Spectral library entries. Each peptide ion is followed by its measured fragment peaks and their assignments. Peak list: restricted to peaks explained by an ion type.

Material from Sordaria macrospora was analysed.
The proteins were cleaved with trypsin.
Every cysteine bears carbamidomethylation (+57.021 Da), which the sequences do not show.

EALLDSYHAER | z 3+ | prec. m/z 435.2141
- 102.054  9 "a1+"
- 110.072  23 "Imm-H"
- 136.075  32 "Imm-Y"
- 157.134  8 "int AL-CO"
- 173.092  27 "a2+"
- 175.071  7 "int DS-CO"
- 175.119  18 "y1+"
- 183.076  18 "b2-H2O+"
- 185.128  4 "int AL"
- 199.180  35 "int LL-CO"
- 201.087  11 "b2+"
- 201.123  9 "int LD-CO"
- 203.066  5 "int DS"
- 209.103  2 "int HA"
- 223.108  12 "int SY-CO"
- 227.175  7 "int LL"
- 229.118  15 "int LD"
- 251.102  2 "int SY"
- 256.632  50 "y4++"
- 296.160  4 "b3-H2O+"
- 298.139  6 "int LDS-H2O"
- 301.130  3 "int YH"
- 304.161  11 "y2+"
- 316.150  8 "int LDS"
- 338.165  23 "y5++"
- 342.201  3 "int LLD"
- 372.675  3 "y6-H2O++"
- 375.198  64 "y3+"
- 381.680  41 "y6++"
- 430.189  13 "y7-H2O++"
- 430.681  6 "y7-NH3++"
- 439.193  100 "y7++"
- 486.730  13 "y8-H2O++"
- 495.230  2 "y4-NH3+"
- 495.735  53 "y8++"
- 503.188  8 "int DSYH"
- 512.258  90 "y4+"
- 552.278  4 "y9++"
- 675.320  28 "y5+"
- 762.352  52 "y6+"
- 859.368  3 "y7-H2O+"
- 877.377  68 "y7+"
- 990.463  11 "y8+"
Confidence: almost certain

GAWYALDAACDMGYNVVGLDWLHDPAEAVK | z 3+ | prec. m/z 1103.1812
- 235.107  5 "int YA"
- 246.180  5 "y2+"
- 276.064  4 "int CD"
- 300.154  5 "int ALD"
- 315.145  48 "b3+"
- 317.219  10 "y3+"
- 322.155  14 "int WY-CO"
- 347.102  5 "int ACD"
- 350.150  7 "int WY"
- 369.176  8 "int PAEA"
- 421.187  11 "int AWY"
- 434.203  4 "int GYNV"
- 450.210  8 "a4+"
- 463.219  4 "int YALD"
- 468.243  6 "int PAEAV"
- 478.207  12 "b4+"
- 521.251  24 "a5+"
- 549.244  34 "b5+"
- 614.351  94 "y6+"
- 634.335  9 "a6+"
- 662.326  16 "b6+"
- 729.377  21 "y7+"
- 759.345  4 "b7-H2O+"
- 830.376  3 "b8-H2O+"
- 848.403  8 "b8+"
- 849.394  2 "y8-NH3+"
- 866.438  34 "y8+"
- 919.424  3 "b9+"
- 979.524  11 "y9+"
- 1115.030  2 "y20++"
- 1165.601  19 "y10+"
- 1186.539  3 "y21-NH3++"
- 1195.055  11 "y21++"
- 1266.080  5 "y23++"
- 1280.634  16 "y11+"
- 1323.590  6 "y24++"
- 1324.097  16 "y24++ iso1"
- 1415.681  3 "y26++"
- 1450.733  100 "y13+"
- 1549.800  59 "y14+"
- 1616.777  3 "y29-H2O++"
- 1648.872  8 "y15+"
- 1762.926  13 "y16+"
- 1982.997  9 "y18+"
- 2114.020  18 "y19+"
- 2460.125  34 "y22+"
Confidence: almost certain

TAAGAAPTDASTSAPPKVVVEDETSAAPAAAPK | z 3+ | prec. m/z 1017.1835
- 212.102  4 "int SAA-H2O"
- 226.119  14 "b3-H2O+"
- 226.153  4 "y2-H2O+"
- 230.115  3 "int SAA"
- 240.135  9 "int AAP"
- 244.129  11 "b3+"
- 244.166  30 "y2+"
- 256.128  3 "int SAP"
- 270.146  7 "int APT"
- 271.139  15 "int AAGA"
- 283.141  18 "b4-H2O+"
- 297.157  5 "int GAAP"
- 301.151  18 "b4+"
- 311.171  11 "int AAPA"
- 314.134  9 "int PTD"
- 315.203  10 "y3+"
- 323.209  9 "int PPK"
- 327.165  19 "int SAAP"
- 344.191  11 "a5+"
- 354.177  67 "b5-H2O+"
- 372.188  33 "b5+"
- 385.171  10 "int APTD"
- 386.239  7 "y4+"
- 415.230  10 "a6+"
- 425.214  70 "b6-H2O+"
- 443.222  27 "b6+"
- 472.200  4 "int PTDAS"
- 521.344  5 "int PPKVV"
- 554.331  61 "y6+"
- 620.412  12 "int PPKVVV"
- 625.363  16 "y7+"
- 696.399  7 "y8+"
- 783.440  18 "y9+"
- 884.485  15 "y10+"
- 1013.520  15 "y11+"
- 1128.558  14 "y12+"
- 1257.581  20 "y13+"
- 1295.651  7 "y27-NH3++"
- 1304.171  25 "y27++"
- 1323.660  21 "b29-H2O++"
- 1339.674  5 "y28++"
- 1356.673  14 "y14+"
- 1455.711  20 "y15+"
- 1779.951  3 "y18+"
- 1876.993  100 "y19+"
- 2136.076  9 "y22+"
- 2510.258  12 "y26+"
- 2678.322  56 "y28+"
- 2806.373  26 "b31+"
Confidence: almost certain

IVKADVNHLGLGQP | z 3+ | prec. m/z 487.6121
- 101.070  7 "Imm-Q"
- 110.072  11 "Imm-H"
- 116.071  100 "y1+"
- 143.118  2 "int LG-CO"
- 171.113  3 "int LG"
- 185.165  30 "a2+"
- 186.087  4 "int GQ"
- 213.160  11 "b2+"
- 226.119  2 "y2-H2O+"
- 227.103  29 "y2-NH3+"
- 228.133  1 "int GLG"
- 228.171  4 "int VK"
- 251.150  1 "int HL"
- 252.109  2 "int NH"
- 284.124  7 "y3-NH3+"
- 412.293  4 "b4+"
- 418.224  9 "y8++"
- 439.249  11 "b8++"
- 467.759  2 "y9++"
- 495.792  4 "b9++"
- 524.301  11 "b10++"
- 527.317  1 "b5+"
- 567.311  3 "y6-NH3+"
- 580.844  3 "b11++"
- 609.354  5 "b12++"
- 740.430  6 "b7+"
- 818.414  1 "y8-NH3+"
- 835.445  10 "y8+"
- 990.565  1 "b9+"
- 1047.587  2 "b10+"
Confidence: almost certain